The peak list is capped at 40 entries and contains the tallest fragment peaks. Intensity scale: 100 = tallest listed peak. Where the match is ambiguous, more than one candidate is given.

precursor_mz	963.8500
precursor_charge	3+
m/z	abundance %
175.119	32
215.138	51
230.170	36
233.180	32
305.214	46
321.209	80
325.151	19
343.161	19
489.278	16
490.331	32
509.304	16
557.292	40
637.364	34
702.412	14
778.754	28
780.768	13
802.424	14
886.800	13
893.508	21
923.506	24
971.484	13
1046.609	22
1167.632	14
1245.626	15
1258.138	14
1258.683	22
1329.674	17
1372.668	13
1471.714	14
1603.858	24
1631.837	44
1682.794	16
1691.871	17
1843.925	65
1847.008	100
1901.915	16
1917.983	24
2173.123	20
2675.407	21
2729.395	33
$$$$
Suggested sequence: (+304.21)-GFQPSRPTAQQEPDGK(+304.21)PASSPV
Confidence: 90%
Other candidates: none
Chemical formula: C114[13C]14H203N31[15N]4O40
Calculated mass: 2888.5278 Da
Precursor error: +0.1 ppm
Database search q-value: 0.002
Source protein: Coatomer subunit beta' (Copb2, O55029)
Precursor neutral mass: 2888.528 Da
Residues whose order the peaks leave open: G1-F2, P4-R6, P7-E12, P13-D14, G15-K16, P17-S20, P21-V22
Peak labels: 215.138 (y2), 305.214 (cleaved tag), 343.161 (PASS internal), 489.278 (b6(2+)), 509.304 (b2), 557.292 (y6), 637.364 (b3), 702.412 (PDGK(+304.21) internal), 1046.609 (y8), 1258.683 (y10), 1329.674 (b20-NH3(2+)), 1603.858 (a12), 1631.837 (b12), 1843.925 (b14), 2675.407 (b20)

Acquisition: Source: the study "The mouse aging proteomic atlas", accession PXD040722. organism=Mus musculus. Experimental condition: strain: C57BL/6J; genotype: wild type; mixed in run: ages 6, 15, 24 and 30 months. The sample was digested using trypsin. Measurements were performed with Orbitrap Fusion Lumos as the instrument.